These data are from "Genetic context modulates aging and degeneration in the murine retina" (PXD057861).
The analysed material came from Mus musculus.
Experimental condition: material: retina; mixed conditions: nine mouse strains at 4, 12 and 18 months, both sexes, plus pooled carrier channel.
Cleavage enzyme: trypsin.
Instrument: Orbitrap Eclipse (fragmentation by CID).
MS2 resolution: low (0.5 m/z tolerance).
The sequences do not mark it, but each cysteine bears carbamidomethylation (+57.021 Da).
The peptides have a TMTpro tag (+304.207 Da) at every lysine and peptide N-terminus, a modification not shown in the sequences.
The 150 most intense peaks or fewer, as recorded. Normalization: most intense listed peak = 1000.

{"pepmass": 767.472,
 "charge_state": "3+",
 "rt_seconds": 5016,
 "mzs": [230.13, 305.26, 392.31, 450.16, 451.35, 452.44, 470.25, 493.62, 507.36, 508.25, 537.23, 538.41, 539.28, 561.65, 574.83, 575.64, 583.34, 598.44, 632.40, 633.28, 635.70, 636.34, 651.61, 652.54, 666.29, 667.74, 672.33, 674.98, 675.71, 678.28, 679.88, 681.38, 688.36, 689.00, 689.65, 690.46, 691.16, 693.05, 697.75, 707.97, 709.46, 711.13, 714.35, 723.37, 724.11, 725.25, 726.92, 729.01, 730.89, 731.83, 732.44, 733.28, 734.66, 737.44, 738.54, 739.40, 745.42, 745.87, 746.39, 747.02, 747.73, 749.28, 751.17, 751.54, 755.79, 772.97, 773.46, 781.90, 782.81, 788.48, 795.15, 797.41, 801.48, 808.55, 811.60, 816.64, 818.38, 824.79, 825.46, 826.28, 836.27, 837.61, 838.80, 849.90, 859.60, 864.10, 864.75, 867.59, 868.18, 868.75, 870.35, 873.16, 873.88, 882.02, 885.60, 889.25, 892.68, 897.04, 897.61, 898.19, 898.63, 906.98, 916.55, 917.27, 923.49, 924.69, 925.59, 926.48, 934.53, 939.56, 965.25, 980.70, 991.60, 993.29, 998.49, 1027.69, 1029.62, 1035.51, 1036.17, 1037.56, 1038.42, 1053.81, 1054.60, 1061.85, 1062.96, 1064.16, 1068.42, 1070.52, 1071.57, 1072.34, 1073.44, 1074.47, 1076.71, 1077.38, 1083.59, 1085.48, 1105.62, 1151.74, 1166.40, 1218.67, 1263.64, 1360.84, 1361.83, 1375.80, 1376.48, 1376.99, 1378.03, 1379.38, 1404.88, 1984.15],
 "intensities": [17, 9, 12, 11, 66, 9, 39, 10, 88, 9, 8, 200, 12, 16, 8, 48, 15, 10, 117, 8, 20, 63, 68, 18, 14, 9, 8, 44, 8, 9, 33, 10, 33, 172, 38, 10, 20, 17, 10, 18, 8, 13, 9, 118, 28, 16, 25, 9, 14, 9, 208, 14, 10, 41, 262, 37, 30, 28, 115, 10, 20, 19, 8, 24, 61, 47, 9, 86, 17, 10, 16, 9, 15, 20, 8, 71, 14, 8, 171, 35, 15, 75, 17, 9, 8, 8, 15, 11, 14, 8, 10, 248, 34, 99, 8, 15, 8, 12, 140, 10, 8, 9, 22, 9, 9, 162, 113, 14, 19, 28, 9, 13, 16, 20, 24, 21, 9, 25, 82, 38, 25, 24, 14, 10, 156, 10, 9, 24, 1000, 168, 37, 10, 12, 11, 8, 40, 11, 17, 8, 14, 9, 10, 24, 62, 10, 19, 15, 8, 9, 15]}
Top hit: SDKPLNLSVSLSK, 99%
Modified residues: only the fixed ones; Monoisotopic mass: 2299.3933 Da; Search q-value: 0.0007; Protein: S-arrestin (Sag, P20443); Protein positions: 200-212; Taxon: Mus musculus; Neutral mass: 2299.394 Da; Peptide ends: one end was not made by the enzyme; Order taken from the database: S1-D2, P4-L5
Matched peaks:
451.35  y1
538.41  y2
651.61  y3
738.54  y4
837.61  y5
924.69  y6
1361.83  y10
897.61  y11(2+)
507.36  b2
939.56  b3
575.64  b5(2+)
632.40  b6(2+)
689.00  b7(2+)
732.44  b8(2+)
781.90  b9(2+)
825.46  b10(2+)
882.02  b11(2+)
723.37  b8-H2O(2+)
772.97  b9-H2O(2+)
816.64  b10-H2O(2+)
873.16  b11-H2O(2+)
452.44  y1 iso1
508.25  b2 iso1
539.28  y2 iso1
652.54  y3 iso1
739.40  y4 iso1
838.80  y5 iso1